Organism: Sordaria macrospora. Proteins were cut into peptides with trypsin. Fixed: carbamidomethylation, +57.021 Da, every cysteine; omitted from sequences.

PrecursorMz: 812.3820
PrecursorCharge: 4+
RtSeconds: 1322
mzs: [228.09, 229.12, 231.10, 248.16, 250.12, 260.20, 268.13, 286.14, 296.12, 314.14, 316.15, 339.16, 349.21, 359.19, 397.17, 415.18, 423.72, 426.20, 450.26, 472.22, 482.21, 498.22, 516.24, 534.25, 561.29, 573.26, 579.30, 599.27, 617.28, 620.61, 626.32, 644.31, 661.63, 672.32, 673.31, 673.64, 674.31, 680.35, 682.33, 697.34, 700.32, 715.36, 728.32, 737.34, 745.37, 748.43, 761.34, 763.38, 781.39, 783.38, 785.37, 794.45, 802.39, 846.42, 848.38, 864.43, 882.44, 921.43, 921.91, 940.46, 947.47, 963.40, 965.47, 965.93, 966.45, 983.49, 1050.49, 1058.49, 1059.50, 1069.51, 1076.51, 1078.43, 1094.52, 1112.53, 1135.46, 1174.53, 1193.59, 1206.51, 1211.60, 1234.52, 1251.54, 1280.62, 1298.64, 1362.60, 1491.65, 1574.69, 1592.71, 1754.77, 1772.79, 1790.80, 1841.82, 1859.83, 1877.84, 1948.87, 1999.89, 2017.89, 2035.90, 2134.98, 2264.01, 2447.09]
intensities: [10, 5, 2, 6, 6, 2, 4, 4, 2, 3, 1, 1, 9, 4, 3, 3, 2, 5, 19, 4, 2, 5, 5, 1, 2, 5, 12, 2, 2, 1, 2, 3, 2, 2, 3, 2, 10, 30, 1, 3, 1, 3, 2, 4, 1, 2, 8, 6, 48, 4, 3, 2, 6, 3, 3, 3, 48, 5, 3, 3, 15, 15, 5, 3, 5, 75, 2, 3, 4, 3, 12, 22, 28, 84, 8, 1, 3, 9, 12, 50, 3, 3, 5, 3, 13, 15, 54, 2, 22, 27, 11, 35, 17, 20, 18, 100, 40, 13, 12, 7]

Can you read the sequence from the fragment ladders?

The 4+ precursor at m/z 812.3820 corresponds to a neutral mass of 3245.499 Da.

The y ladder begins at 19.018 (water plus a proton) and is read from the C-terminus:
y2 248.16: +229.14 = maybe K + T; order not shown
y3 349.21: +101.05 = T
y4 450.26: +101.05 = T
y5 579.30: +129.04 = E
y6 680.35: +101.05 = T
y7 781.39: +101.04 = T
y8 882.44: +101.05 = T
y9 983.49: +101.05 = T
y10 1112.53: +129.04 = E
y11 1211.60: +99.07 = V
y12 1298.64: +87.04 = S
Remainder from the last y ion to MH+: 1947.87 = a gap of unknown composition

b ladder (N-terminus first), start = proton (1.007):
b? 472.22: +471.21 = a gap of unknown composition
b? 573.26: +101.04 = T
b? 674.31: +101.05 = T
b? 761.34: +87.03 = S
b? 848.38: +87.04 = S
b? 963.40: +115.02 = D
b? 1078.43: +115.03 = D
b? 1135.46: +57.03 = G
b? 1234.52: +99.06 = V
b? 1362.60: +128.08 = K
b? 1491.65: +129.05 = E
b? 1592.71: +101.06 = T
b? 1790.80: +198.09 = maybe P + T; order not shown
b? 1877.84: +87.04 = S
b? 1948.87: +71.03 = A
b? 2035.90: +87.03 = S
b? 2134.98: +99.08 = V
b? 2264.01: +129.03 = E

So far the sequence reads <gap 471.21>TTSSDDGVKET<gap 198.09>SASVETTTTETT<gap 229.14>, with masses in place of the unread parts.

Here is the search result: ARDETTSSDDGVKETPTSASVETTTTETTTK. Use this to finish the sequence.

Gap 471.21 -> ARDE (471.208)
Gap 198.09 -> PT (198.100)
Gap 229.14 -> TK (229.143)
Calculated mass 3245.491 Da; observed 3245.499 Da.

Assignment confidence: 99%
Peak assignments: int VE at 229.12, int ET at 231.10, y2 at 248.16, int PTS-H2O at 268.13, int PTS at 286.14, int SVE at 316.15, y3 at 349.21, int KET at 359.19, y4 at 450.26, b4 at 472.22, y5-H2O at 561.29, b5 at 573.26, y5 at 579.30, b6 at 674.31, y6 at 680.35, b7 at 761.34, y7-H2O at 763.38, y7 at 781.39, b8 at 848.38, y8-H2O at 864.43, y8 at 882.44, b9 at 963.40, y9-H2O at 965.47, b19-H2O(2+) at 965.93, y9 at 983.49, b10 at 1078.43, y10-H2O at 1094.52, y10 at 1112.53, b11 at 1135.46, b23-NH3(2+) at 1174.53, y11-H2O at 1193.59, a12 at 1206.51, y11 at 1211.60, b12 at 1234.52, y12-H2O at 1280.62, y12 at 1298.64, b13 at 1362.60, b14 at 1491.65, b15-H2O at 1574.69, b15 at 1592.71, b17-H2O at 1772.79, b17 at 1790.80, b18-H2O at 1859.83, b18 at 1877.84, b19 at 1948.87, b20-H2O at 2017.89, b20 at 2035.90, b21 at 2134.98, b22 at 2264.01